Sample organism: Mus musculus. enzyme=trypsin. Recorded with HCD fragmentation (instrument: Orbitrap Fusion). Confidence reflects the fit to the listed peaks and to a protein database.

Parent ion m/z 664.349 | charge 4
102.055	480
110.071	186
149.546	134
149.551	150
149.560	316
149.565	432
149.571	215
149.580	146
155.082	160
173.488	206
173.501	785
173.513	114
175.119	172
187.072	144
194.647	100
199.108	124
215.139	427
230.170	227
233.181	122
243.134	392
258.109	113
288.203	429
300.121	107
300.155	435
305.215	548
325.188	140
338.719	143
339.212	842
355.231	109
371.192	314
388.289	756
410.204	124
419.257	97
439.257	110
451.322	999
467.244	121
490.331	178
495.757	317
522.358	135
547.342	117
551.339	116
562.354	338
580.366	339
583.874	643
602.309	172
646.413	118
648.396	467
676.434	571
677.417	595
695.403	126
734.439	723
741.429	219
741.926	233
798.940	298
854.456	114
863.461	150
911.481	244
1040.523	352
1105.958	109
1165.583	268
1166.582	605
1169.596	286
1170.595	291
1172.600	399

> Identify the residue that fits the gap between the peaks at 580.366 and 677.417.
The observed gap, 97.051, agrees with the residue mass of proline (P), 97.053.

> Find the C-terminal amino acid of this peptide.
It is lysine (K).

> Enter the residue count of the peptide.
Residue count: 20.

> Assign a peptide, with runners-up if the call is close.
LEGALGADTTEDGEEK[+304.2071]GPEK[+304.2071]
Confidence: 99%

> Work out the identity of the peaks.
451.322 y1+, 580.366 y2+, 677.417 y3+, 339.212 y3++, 734.439 y4+, 583.874 y5++, 648.396 y6++, 741.429 y8++, 798.940 y9++, 863.461 y10++, 243.134 b2+, 300.155 b3+, 371.192 b4+, 562.354 y2-H2O+, 854.456 y10-H2O++, 1169.596 y17-NH3++, 215.139 a2+, 155.082 int(GP), 187.072 int(EG), 258.109 int(EGA), 490.331 int(K[+304.2071]G), 102.055 imm. E, 305.215 cleaved tag, 741.926 y8++ 13C